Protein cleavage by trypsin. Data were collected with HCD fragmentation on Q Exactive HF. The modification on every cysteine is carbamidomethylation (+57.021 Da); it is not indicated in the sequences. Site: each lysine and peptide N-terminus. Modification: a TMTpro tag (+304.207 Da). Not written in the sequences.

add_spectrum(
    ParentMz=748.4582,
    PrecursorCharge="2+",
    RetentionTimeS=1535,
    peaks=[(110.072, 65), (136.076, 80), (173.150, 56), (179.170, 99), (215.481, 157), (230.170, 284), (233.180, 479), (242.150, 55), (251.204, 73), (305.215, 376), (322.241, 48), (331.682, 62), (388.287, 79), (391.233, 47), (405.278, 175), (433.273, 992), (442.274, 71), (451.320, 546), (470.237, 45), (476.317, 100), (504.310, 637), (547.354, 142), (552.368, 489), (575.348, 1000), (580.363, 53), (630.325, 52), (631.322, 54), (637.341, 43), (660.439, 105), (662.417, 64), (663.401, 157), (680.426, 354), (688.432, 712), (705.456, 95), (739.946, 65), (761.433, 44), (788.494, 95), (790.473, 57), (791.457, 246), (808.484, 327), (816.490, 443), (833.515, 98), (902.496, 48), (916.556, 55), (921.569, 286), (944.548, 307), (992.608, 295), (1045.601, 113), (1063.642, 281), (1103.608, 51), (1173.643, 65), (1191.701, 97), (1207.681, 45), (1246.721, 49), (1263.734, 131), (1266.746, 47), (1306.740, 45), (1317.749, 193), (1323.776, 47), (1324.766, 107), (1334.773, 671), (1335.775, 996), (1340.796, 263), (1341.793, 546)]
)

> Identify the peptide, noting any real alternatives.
{"QAALQQTK": "very high"}

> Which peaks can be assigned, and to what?
242.150 internal-LQ | 305.215 intact tag | 405.278 a1+ | 433.273 b1+ | 451.320 y1+ | 476.317 a2+ | 504.310 b2+ | 547.354 a3+ | 552.368 y2+ | 575.348 b3+ | 660.439 a4+ | 662.417 y3-H2O+ | 663.401 y3-NH3+ | 680.426 y3+ | 688.432 b4+ | 739.946 p-NH3++ | 788.494 a5+ | 790.473 y4-H2O+ | 791.457 y4-NH3+ | 808.484 y4+ | 816.490 b5+ | 916.556 a6+ | 921.569 y5+ | 944.548 b6+ | 992.608 y6+ | 1045.601 b7+ | 1063.642 y7+

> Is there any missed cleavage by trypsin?
Zero missed sites.

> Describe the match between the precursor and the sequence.
The error is +0.2 ppm, given a calculated m/z of 748.4580.